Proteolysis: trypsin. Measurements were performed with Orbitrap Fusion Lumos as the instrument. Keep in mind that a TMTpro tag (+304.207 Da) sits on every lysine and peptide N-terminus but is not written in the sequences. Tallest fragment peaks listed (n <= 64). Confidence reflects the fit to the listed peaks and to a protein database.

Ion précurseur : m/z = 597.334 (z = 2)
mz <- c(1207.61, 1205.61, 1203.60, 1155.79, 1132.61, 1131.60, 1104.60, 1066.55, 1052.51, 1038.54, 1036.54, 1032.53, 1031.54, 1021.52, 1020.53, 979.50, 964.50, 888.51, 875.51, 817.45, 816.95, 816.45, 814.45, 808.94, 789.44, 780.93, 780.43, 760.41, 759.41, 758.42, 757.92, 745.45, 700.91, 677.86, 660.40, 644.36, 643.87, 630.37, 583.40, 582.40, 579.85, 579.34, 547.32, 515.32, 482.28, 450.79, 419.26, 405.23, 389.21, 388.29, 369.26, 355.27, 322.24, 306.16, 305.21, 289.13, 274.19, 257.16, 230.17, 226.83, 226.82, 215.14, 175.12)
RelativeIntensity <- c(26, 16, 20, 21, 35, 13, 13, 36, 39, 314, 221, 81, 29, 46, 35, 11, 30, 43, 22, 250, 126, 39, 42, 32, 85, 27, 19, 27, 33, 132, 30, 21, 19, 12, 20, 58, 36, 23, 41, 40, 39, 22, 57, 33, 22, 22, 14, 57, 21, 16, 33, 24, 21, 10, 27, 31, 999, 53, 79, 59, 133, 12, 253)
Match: NQLEVMR
Chance of being right: 90%
Mods: only the fixed ones
Elemental formula: C44[13C]7H89N13[15N]2O15S
Observed mass: 1192.653 Da
Stretches of unproven order: none
Ion assignments: 175.12 = y1; 306.16 = y2; 405.23 = y3; 419.26 = b1; 547.32 = b2; 660.40 = b3; 789.44 = b4; 888.51 = b5; 289.13 = y2-NH3; 305.21 = cleaved tag